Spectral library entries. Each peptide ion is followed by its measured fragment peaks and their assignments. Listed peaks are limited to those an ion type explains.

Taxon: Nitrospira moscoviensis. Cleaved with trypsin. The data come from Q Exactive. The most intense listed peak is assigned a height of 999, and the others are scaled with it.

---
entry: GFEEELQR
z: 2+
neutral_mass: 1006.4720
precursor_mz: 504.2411
masses: [84.045,86.097,101.071,102.055,112.087,120.080,158.091,175.118,177.101,205.096,231.096,241.080,242.149,259.091,286.149,303.176,399.232,416.260,527.289,528.276,545.301,656.331,674.343,785.373,803.386]
heights: [111,368,42,199,33,572,49,324,999,249,25,69,28,36,66,114,19,135,26,24,253,42,224,68,263]
annotation: ["immonium E-18","immonium L/I","immonium Q","immonium E","immonium R-17","immonium F","y1-17","y1","a2","b2","int. EE-28","int. EE-18","int. LQ","int. EE","y2-17","y2","y3-17","y3","y4-18","y4-17","y4","y5-18","y5","y6-18","y6"]
Match confidence: very high

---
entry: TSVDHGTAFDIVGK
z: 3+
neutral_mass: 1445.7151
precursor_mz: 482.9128
masses: [110.072,120.081,129.103,130.087,147.113,161.092,186.124,187.109,189.088,204.135,303.203,352.161,416.287,522.779,531.315,678.377,907.486]
heights: [960,788,999,337,396,557,247,114,227,988,381,67,182,88,113,70,136]
annotation: ["immonium H","immonium F","y1-18","y1-17","y1","a2","y2-18","y2-17","b2","y2","y3","int. VDH","y4","y10^2+","y5","y6","y9"]
Match confidence: very high

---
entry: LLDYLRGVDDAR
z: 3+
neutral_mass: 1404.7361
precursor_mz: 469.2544
masses: [112.087,136.076,158.093,175.120,187.108,199.181,215.104,227.176,229.133,246.157,251.103,279.098,361.184,392.183,532.778,548.285,590.293,632.302,646.834,771.377]
heights: [48,122,59,207,181,364,33,56,45,999,85,55,93,20,93,23,144,63,68,30]
annotation: ["immonium R-17","immonium Y","y1-17","y1","int. VD-28","a2","int. VD","b2","y2-17","y2","int. DY-28","int. DY","y3","int. LDY","y9^2+","int. DYLR","y10^2+","y6","y11^2+","y7-17"]
Match confidence: very high

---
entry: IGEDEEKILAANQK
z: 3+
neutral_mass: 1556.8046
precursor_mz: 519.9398
masses: [129.102,130.086,143.117,147.112,171.112,257.160,258.143,275.169,302.096,372.186,374.118,389.212,431.140,460.249,531.286,629.829,644.369,694.353,714.349,722.861,757.451,783.348,801.354,885.548,914.438,1014.597]
heights: [999,315,140,534,199,104,293,94,136,79,92,133,53,222,363,65,390,48,56,277,237,58,143,100,90,55]
annotation: ["y1-18","y1-17","a2","y1","b2","y2-18","y2-17","y2","int. GED","y3-17","int. EDE","y3","int. GEDE","y4","y5","y11^2+","y6","y12^2+","y13-17^2+","y13^2+","y7","b7-18","b7","y8","b8","y9"]
Match confidence: very high